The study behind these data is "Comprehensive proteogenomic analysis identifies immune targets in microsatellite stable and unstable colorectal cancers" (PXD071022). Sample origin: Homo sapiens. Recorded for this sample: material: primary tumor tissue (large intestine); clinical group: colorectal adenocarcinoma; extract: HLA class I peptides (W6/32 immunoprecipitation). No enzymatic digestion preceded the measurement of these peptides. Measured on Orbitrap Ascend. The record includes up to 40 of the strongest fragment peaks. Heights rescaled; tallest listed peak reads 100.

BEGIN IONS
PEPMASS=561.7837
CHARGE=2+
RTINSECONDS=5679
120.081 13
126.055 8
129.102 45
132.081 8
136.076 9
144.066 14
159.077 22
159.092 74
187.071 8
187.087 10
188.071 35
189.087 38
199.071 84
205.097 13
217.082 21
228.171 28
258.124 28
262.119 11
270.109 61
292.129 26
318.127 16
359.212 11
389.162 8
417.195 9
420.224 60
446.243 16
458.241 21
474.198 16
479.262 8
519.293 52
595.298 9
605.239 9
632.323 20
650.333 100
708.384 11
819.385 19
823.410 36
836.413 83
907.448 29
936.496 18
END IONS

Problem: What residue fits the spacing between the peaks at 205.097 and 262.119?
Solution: For a gap of 57.022, the match is glycine (G), with residue mass 57.021.

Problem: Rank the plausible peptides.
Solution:
1) DALDIHPVGW | 99%

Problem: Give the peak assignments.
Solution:
205.097  y1+
262.119  y2+
458.241  y4+
595.298  y5+
708.384  y6+
823.410  y7+
936.496  y8+
187.071  b2+
187.087  y1-H2O+
159.077  a2+
479.262  int(LDIH)
159.092  W immonium
Probable second peptide in the scan: DTAWMVKSW/2 at m/z 562.27, with b2+ 217.082, y2+ 292.129, y3+ 420.224, b4+ 474.198, y4+ 519.293, b5+ 605.239, y5+ 650.333, y6+ 836.413, y7+ 907.448